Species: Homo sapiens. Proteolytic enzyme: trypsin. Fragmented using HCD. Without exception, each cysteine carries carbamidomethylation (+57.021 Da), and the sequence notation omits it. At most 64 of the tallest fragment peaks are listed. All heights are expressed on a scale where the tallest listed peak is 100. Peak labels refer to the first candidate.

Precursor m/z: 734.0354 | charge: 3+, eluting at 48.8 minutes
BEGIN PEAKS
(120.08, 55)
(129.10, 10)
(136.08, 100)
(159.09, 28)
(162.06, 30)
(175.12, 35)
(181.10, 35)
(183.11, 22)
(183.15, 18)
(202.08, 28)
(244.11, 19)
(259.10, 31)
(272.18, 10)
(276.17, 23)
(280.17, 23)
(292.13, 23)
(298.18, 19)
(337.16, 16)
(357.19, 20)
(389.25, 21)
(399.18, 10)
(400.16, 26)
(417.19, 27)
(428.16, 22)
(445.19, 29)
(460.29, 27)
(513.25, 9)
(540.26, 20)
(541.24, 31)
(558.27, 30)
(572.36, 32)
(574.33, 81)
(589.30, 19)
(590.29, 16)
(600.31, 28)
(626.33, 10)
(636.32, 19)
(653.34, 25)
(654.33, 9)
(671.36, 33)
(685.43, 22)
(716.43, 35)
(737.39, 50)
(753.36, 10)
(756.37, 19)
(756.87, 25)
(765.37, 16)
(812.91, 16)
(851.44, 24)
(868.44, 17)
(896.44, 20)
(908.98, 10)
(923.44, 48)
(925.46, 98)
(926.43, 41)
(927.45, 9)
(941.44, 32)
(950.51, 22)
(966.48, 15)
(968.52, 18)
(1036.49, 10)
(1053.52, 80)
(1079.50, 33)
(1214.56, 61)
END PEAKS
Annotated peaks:
* 136.08 = imm Y
* 159.09 = imm W
* 175.12 = y1
* 202.08 = b2
* 244.11 = int(GW)
* 259.10 = b3
* 276.17 = y2
* 280.17 = int(PTV-H2O)
* 292.13 = int(YQ)
* 298.18 = int(PTV)
* 357.19 = int(GWI)
* 389.25 = y3
* 417.19 = a4
* 428.16 = b4-NH3
* 445.19 = b4
* 460.29 = y4
* 540.26 = b5-H2O
* 541.24 = b5-NH3
* 558.27 = b5
* 574.33 = y5
* 589.30 = int(PTVYQ)
* 653.34 = b6-H2O
* 654.33 = b6-NH3
* 671.36 = b6
* 737.39 = y6
* 756.37 = y13-H2O^2+
* 756.87 = y13-NH3^2+
* 765.37 = y13^2+
* 812.91 = y14-H2O^2+
* 851.44 = b8-H2O
* 923.44 = y8-H2O
* 950.51 = b9-H2O
* 968.52 = b9
* 1214.56 = y10-H2O
Proposed sequence: SNGWILPTVYQGM(ox)YNAITR
Est. probability: 0.75
Not ruled out: SNGWILP(ox)TVYQGMYNAITR - 0.20
The fragments leave the site open.
Species: Homo sapiens
Neutral mass: 2199.084 Da